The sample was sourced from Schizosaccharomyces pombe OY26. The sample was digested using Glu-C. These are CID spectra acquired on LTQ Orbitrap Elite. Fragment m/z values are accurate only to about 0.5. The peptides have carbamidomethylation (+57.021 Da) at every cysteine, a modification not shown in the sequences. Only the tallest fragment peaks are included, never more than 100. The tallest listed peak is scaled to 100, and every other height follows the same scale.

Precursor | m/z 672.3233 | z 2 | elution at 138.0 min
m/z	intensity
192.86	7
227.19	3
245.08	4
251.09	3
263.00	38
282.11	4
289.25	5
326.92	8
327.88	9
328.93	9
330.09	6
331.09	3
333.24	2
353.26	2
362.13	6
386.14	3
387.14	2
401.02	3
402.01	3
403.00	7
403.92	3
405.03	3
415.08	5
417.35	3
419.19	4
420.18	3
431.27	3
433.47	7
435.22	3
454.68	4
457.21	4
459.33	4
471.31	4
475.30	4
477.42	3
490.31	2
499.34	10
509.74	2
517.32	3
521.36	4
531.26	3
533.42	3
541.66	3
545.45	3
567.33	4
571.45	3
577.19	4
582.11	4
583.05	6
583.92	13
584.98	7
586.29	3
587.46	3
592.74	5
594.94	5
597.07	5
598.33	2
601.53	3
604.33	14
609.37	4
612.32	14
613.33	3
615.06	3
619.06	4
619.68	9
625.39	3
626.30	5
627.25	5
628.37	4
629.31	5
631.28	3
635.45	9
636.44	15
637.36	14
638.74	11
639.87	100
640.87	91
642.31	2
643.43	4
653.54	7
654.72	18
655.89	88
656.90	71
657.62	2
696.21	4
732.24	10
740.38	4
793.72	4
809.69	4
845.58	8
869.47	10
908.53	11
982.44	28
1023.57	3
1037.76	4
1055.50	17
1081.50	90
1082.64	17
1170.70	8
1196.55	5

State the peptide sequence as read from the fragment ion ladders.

From precursor m/z 672.3233 and charge 2+, the neutral mass comes to 1342.632 Da.

Take water plus a proton (19.018) as the start and read the y series from the C-terminus:
y2 263.00: +243.98 = a mass that would fit D + E, or F + P, or L/I + M, or M(+15.99) + P
y3 362.13: +99.13 = V
y4 475.30: +113.17 = L/I
y5 604.33: +129.03 = E
y6 732.24: +127.91 = K/Q
y 1055.50: +323.26 = a mass that would fit C(+57.02) + Y, or H + W
Between the last y ion and the whole peptide (MH+): 288.14 = a mass that would fit C(+57.02) + K/Q

b ions: N-terminus first, starting mass one proton (1.007):
b 386.14: +385.13 = a gap of unknown composition
b 499.34: +113.20 = L/I
b 612.32: +112.98 = L/I
b 740.38: +128.06 = K/Q
b 869.47: +129.09 = E
b 982.44: +112.97 = L/I
b 1081.50: +99.06 = V
b 1196.55: +115.05 = D
From the last b ion to the whole peptide (MH+, less water): 129.08 = E

The complement of y 1055.50 lies 96.99 from b 386.14: P

Combined: [gap 288.14]PLL(K/Q)ELVDE. These steps give only the mass of each gap. Read L as L or I.

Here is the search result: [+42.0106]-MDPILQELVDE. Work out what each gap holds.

288.14 Da is [+42.0106]-MD, whose residues add up to 288.078.
Calculated mass 1342.633 Da; observed 1342.632 Da.

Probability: 99%
Annotation:
245.08: y2-H2O
263.00: y2
362.13: y3
386.14: b3
457.21: y4-H2O
475.30: y4
499.34: b4
586.29: y5-H2O
604.33: y5
612.32: b5
613.33: b5 isotope
732.24: y6
740.38: b6
869.47: b7
982.44: b8
1055.50: y9
1081.50: b9
1082.64: b9 isotope
1196.55: b10